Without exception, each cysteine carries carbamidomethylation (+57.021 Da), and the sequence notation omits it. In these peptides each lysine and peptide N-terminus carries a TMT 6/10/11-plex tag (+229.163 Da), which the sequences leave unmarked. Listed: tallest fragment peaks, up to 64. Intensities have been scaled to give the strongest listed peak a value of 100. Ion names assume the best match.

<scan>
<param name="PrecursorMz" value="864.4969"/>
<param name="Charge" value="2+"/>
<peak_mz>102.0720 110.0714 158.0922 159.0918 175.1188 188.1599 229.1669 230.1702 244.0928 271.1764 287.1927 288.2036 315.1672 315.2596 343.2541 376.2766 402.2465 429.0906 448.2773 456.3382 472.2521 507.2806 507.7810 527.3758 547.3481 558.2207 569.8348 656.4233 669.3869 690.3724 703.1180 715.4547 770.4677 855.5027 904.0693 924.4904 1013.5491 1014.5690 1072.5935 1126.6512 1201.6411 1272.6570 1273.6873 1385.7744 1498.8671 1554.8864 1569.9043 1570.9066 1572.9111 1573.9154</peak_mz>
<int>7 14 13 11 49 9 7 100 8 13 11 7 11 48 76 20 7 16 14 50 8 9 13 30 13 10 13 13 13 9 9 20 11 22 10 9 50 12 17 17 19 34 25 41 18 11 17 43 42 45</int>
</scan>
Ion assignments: {"175.1188": "y1 +R", "288.2036": "y2 +I", "402.2465": "y3 +N", "715.4547": "y6 +IIS", "1072.5935": "y9 +NNE", "1201.6411": "y10 +E", "1272.6570": "y11 +A", "343.2541": "b1 +L", "456.3382": "b2 +L", "527.3758": "b3 +A", "656.4233": "b4 +E", "770.4677": "b5 +N", "1013.5491": "b7 +NE", "1126.6512": "b8 +I", "158.0922": "y1-17", "271.1764": "y2-17", "472.2521": "y4-17", "315.2596": "a1", "855.5027": "prec-18(2+)", "244.0928": "internal EN", "315.1672": "internal ISN", "230.1702": "intact tag"}
Sequence: LLAENNEIISNIR, firm, 99%
Theoretical neutral mass: 1726.9780 Da
Precursor error: +0.7 ppm
Bond coverage: 10 of 12
Protein: Alpha-mannosidase 2 (Man2a1, P28494)
Position in protein: 61-73
Species: Rattus norvegicus
Observed mass: 1726.979 Da
Residues the ladder does not order: N6-E7, I9-S10

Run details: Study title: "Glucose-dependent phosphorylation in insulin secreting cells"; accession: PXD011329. The sample originates from Rattus norvegicus. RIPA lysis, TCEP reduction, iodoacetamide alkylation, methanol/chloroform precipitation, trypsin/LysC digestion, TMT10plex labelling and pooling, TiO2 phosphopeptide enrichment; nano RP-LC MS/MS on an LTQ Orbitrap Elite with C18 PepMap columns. Sample details: strain: INS-1E; material: cell lysate; medium: Krebs-Ringer bicarbonate HEPES buffer; multiplexed conditions: high glucose 16.7 mM and low glucose 2.5 mM at 5, 30 and 60 min. Protein cleavage by trypsin. Mass spectrometer: LTQ Orbitrap Elite.